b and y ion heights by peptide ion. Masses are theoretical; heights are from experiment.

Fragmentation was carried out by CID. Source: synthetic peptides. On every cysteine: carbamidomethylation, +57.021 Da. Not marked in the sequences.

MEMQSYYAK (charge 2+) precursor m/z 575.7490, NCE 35
218.150 | 0.040 [y2]
261.090 | 0.390 [b2]
316.158 | 0.050 [y5^2]
381.213 | 0.100 [y3]
392.131 | 0.080 [b3]
445.707 | 0.150 [y7^2]
510.229 | 0.040 [y8^2]
520.189 | 0.080 [b4]
544.277 | 0.150 [y4]
607.221 | 0.030 [b5]
631.309 | 0.250 [y5]
759.367 | 0.260 [y6]
770.285 | 0.030 [b6]
890.408 | 1.000 [y7]
933.348 | 0.040 [b7]
1004.385 | 0.040 [b8]
1019.450 | 0.180 [y8]

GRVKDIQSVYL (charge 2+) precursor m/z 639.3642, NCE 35
214.130 | 0.050 [b2]
278.664 | 0.060 [b5^2]
295.165 | 0.660 [y2]
313.198 | 0.040 [b3]
335.206 | 0.090 [b6^2]
394.234 | 0.040 [y3]
399.235 | 0.260 [b7^2]
441.293 | 0.240 [b4]
442.751 | 0.040 [b8^2]
481.266 | 0.440 [y4]
483.269 | 1.000 [y8^2]
492.285 | 1.000 [b9^2]
556.320 | 0.820 [b5]
573.817 | 0.990 [b10^2]
609.324 | 0.100 [y5]
610.854 | 0.040 [y10^2]
669.404 | 0.280 [b6]
722.408 | 0.160 [y6]
797.463 | 0.620 [b7]
837.435 | 0.060 [y7]
884.495 | 0.140 [b8]
965.530 | 0.060 [y8]
983.563 | 0.880 [b9]
1064.599 | 0.040 [y9]
1146.627 | 0.010 [b10]

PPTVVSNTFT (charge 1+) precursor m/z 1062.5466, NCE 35
368.182 | 0.010 [y3]
395.229 | 0.240 [b4]
482.225 | 0.020 [y4]
494.297 | 0.650 [b5]
569.257 | 0.020 [y5]
581.329 | 0.170 [b6]
668.325 | 0.030 [y6]
695.372 | 0.260 [b7]
767.393 | 0.050 [y7]
796.420 | 0.230 [b8]
868.441 | 0.010 [y8]
943.488 | 1.000 [b9]
965.494 | 0.190 [y9]

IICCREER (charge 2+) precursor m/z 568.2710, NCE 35
175.119 | 0.290 [y1]
227.175 | 0.050 [b2]
304.162 | 0.270 [y2]
375.172 | 0.030 [y5^2]
433.204 | 0.060 [y3]
455.187 | 0.090 [y6^2]
481.215 | 0.050 [b7^2]
511.729 | 0.170 [y7^2]
547.237 | 0.230 [b4]
589.305 | 0.020 [y4]
703.338 | 0.040 [b5]
749.336 | 0.030 [y5]
832.380 | 0.340 [b6]
909.367 | 0.050 [y6]
961.423 | 1.000 [b7]

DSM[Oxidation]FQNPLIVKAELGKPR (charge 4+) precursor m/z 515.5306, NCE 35
285.690 | 0.020 [y5^2]
333.210 | 0.010 [y9^3]
350.102 | 0.040 [b3]
370.905 | 0.020 [y10^3]
385.730 | 0.020 [y7^2]
440.950 | 0.120 [y12^3]
449.777 | 0.040 [y8^2]
457.288 | 0.030 [y4]
478.965 | 0.260 [y13^3]
497.170 | 0.060 [b4]
499.311 | 0.250 [y9^2]
521.651 | 0.060 [y14^3]
555.853 | 0.170 [y10^2]
570.674 | 1.000 [y15^3]
612.395 | 0.030 [y11^2]
619.685 | 0.180 [y16^3]
625.229 | 0.030 [b5]
660.922 | 0.120 [y12^2]
717.943 | 0.050 [y13^2]
739.272 | 0.020 [b6]
770.452 | 0.010 [y7]
781.972 | 0.010 [y14^2]

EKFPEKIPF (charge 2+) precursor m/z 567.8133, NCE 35
166.086 | 0.121 [y1]
258.145 | 0.110 [b2]
263.139 | 1.000 [y2]
316.158 | 0.022 [b5^2]
365.710 | 0.011 [y6^2]
376.223 | 0.077 [y3]
380.205 | 0.011 [b6^2]
405.213 | 0.604 [b3]
436.747 | 0.165 [b7^2]
439.245 | 0.110 [y7^2]
485.274 | 0.835 [b8^2]
502.266 | 0.044 [b4]
503.292 | 0.198 [y8^2]
504.318 | 0.121 [y4]
631.309 | 0.033 [b5]
633.361 | 0.044 [y5]
730.413 | 0.824 [y6]
759.404 | 0.077 [b6]
872.488 | 0.758 [b7]
877.482 | 0.417 [y7]
969.540 | 0.154 [b8]

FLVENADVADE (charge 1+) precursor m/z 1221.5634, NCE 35
360.228 | 0.010 [b3]
489.271 | 0.020 [b4]
548.220 | 0.010 [y5]
603.314 | 0.060 [b5]
619.257 | 0.030 [y6]
674.351 | 0.130 [b6]
733.300 | 0.100 [y7]
789.378 | 0.300 [b7]
862.342 | 0.090 [y8]
888.446 | 0.890 [b8]
959.483 | 0.600 [b9]
961.411 | 0.120 [y9]
1074.495 | 1.000 [y10]

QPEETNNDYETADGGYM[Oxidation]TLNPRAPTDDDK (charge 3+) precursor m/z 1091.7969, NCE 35
377.167 | 0.030 [y3]
459.220 | 0.020 [y8^2]
492.194 | 0.030 [y4]
507.746 | 0.400 [y9^2]
564.768 | 0.440 [y10^2]
585.251 | 0.030 [b5]
621.310 | 0.060 [y11^2]
671.833 | 0.160 [y12^2]
690.294 | 0.080 [y6]
699.294 | 0.040 [b6]
745.351 | 0.130 [y13^2]
761.331 | 0.110 [y7]
813.337 | 0.030 [b7]
826.883 | 0.130 [y14^2]
855.394 | 0.090 [y15^2]
883.904 | 1.000 [y16^2]
917.432 | 0.100 [y8]
928.364 | 0.130 [b8]
941.418 | 0.480 [y17^2]
976.936 | 0.260 [y18^2]
1014.485 | 0.270 [y9]
1027.460 | 0.780 [y19^2]
1128.528 | 0.090 [y10]
1173.513 | 0.390 [y21^2]
1220.470 | 0.050 [b10]
1231.027 | 0.300 [y22^2]
1241.612 | 0.030 [y11]
1288.048 | 0.290 [y23^2]
1292.548 | 0.020 [b23^2]
1321.518 | 0.040 [b11]
1341.075 | 0.070 [b24^2]
1342.660 | 0.010 [y12]
1345.070 | 0.330 [y24^2]
1391.599 | 0.040 [b25^2]
1392.555 | 0.030 [b12]
1395.593 | 0.390 [y25^2]
1449.112 | 0.110 [b26^2]
1460.115 | 0.040 [y26^2]
1489.695 | 0.330 [y13]
1506.625 | 0.100 [b27^2]
1507.582 | 0.090 [b13]
1524.636 | 0.210 [y27^2]
1564.603 | 0.050 [b14]
1573.162 | 0.020 [y28^2]
1766.801 | 0.040 [y16]

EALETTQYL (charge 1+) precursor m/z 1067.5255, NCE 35
423.224 | 0.020 [y3]
443.214 | 0.030 [b4]
524.271 | 0.040 [y4]
544.261 | 0.061 [b5]
625.319 | 0.091 [y5]
645.309 | 0.081 [b6]
754.362 | 0.071 [y6]
773.368 | 0.444 [b7]
867.446 | 0.091 [y7]
936.431 | 1.000 [b8]

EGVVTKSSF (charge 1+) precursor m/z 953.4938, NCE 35
286.140 | 0.040 [b3]
340.150 | 0.020 [y3]
385.208 | 0.090 [b4]
468.245 | 1.000 [y4]
486.256 | 0.270 [b5]
569.293 | 0.780 [y5]
614.351 | 0.330 [b6]
668.361 | 0.300 [y6]
701.383 | 0.700 [b7]
767.430 | 0.060 [y7]
788.415 | 0.770 [b8]
824.451 | 0.260 [y8]

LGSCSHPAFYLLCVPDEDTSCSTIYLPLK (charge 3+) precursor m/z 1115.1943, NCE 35
357.250 | 0.170 [y3]
470.334 | 0.130 [y4]
617.290 | 0.080 [b11^2]
633.397 | 0.130 [y5]
642.266 | 0.040 [b6]
673.832 | 0.040 [b12^2]
699.353 | 0.020 [y12^2]
739.319 | 0.050 [b7]
746.481 | 0.120 [y6]
753.847 | 0.160 [b13^2]
803.381 | 0.250 [b14^2]
810.356 | 0.030 [b8]
847.529 | 0.050 [y7]
851.908 | 0.040 [b15^2]
869.914 | 1.000 [y15^2]
909.421 | 0.040 [b16^2]
919.448 | 0.140 [y16^2]
934.561 | 0.080 [y8]
957.425 | 0.100 [b9]
973.942 | 0.070 [b17^2]
999.463 | 0.070 [y17^2]
1031.456 | 0.090 [b18^2]
1056.005 | 0.050 [y18^2]
1081.980 | 0.100 [b19^2]
1094.591 | 0.140 [y9]
1120.488 | 0.050 [b10]
1181.623 | 0.130 [y10]
1194.079 | 0.040 [y20^2]
1205.511 | 0.050 [b21^2]
1233.572 | 0.120 [b11]
1249.027 | 0.020 [b22^2]
1282.671 | 0.150 [y11]
1299.551 | 0.060 [b23^2]
1303.132 | 0.010 [y22^2]
1346.656 | 0.250 [b12]
1351.658 | 0.040 [y23^2]
1356.093 | 0.180 [b24^2]
1397.698 | 0.150 [y12]
1420.188 | 0.030 [y24^2]
1437.625 | 0.300 [b25^2]
1494.167 | 0.550 [b26^2]
1506.687 | 0.120 [b13]
1526.741 | 0.090 [y13]
1599.235 | 0.060 [b28^2]
1605.755 | 0.530 [b14]
1641.768 | 0.040 [y14]
1738.820 | 0.880 [y15]
1837.889 | 0.060 [y16]
1997.919 | 0.030 [y17]

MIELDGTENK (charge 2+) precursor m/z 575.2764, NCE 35
245.132 | 0.290 [b2]
261.156 | 0.040 [y2]
374.174 | 0.240 [b3]
388.693 | 0.010 [y7^2]
390.198 | 0.030 [y3]
453.214 | 0.020 [y8^2]
487.258 | 0.120 [b4]
491.246 | 0.030 [y4]
509.756 | 0.060 [y9^2]
548.267 | 0.220 [y5]
602.285 | 0.120 [b5]
659.307 | 0.020 [b6]
663.294 | 0.310 [y6]
760.355 | 0.030 [b7]
776.378 | 0.370 [y7]
889.397 | 0.040 [b8]
905.421 | 1.000 [y8]
1003.440 | 0.030 [b9]
1018.505 | 0.080 [y9]